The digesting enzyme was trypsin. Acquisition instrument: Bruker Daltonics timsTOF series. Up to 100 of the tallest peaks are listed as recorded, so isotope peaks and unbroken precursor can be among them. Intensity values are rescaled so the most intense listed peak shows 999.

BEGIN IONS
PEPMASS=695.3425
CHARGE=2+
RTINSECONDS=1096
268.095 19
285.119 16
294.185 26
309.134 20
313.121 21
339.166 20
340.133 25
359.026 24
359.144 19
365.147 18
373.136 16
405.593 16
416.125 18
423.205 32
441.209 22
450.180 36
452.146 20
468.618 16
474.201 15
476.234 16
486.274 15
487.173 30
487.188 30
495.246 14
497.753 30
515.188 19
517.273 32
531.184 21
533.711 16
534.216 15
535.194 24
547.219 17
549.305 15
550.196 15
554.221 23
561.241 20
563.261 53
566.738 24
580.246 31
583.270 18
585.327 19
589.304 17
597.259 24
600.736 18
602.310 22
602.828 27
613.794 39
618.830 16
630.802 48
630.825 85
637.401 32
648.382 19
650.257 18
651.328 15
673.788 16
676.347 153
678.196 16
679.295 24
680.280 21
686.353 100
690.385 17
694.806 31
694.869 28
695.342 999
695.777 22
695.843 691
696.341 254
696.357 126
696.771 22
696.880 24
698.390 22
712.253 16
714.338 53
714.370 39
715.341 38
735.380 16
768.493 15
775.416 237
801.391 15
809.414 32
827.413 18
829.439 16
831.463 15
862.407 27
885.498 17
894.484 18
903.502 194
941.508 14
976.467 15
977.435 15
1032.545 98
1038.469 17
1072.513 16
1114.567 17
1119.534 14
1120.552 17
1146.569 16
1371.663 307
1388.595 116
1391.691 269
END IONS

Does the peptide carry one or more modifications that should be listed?
The answer is yes: carbamidomethylation on C10.

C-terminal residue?
Arginine, written R.

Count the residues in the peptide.
The peptide is 12 residues long.

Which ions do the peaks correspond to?
450.180 y3, 486.274 int VILC[Carbamidomethyl], 487.173 b5, 563.261 y4, 597.259 b6-H2O, 602.310 y10++, 630.825 y11++, 676.347 y5, 695.342 parent++, 695.843 parent++ 13C, 696.341 parent++ 13C2, 714.338 b7, 715.341 b7 13C, 775.416 y6, 809.414 b8-H2O, 827.413 b8, 885.498 y7-H2O, 903.502 y7, 1032.545 y8

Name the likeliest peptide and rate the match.
  EGGNEKVILC[Carbamidomethyl]DR - firm

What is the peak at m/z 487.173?
The peak at m/z 487.173 is assigned to b5, which represents the first 5 residues (EGGNE), charge 1+.

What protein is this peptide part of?
2-dehydro-3-deoxyphosphooctonate aldolase (kdsA, Q8XDE7, Escherichia coli), residues 157 to 168.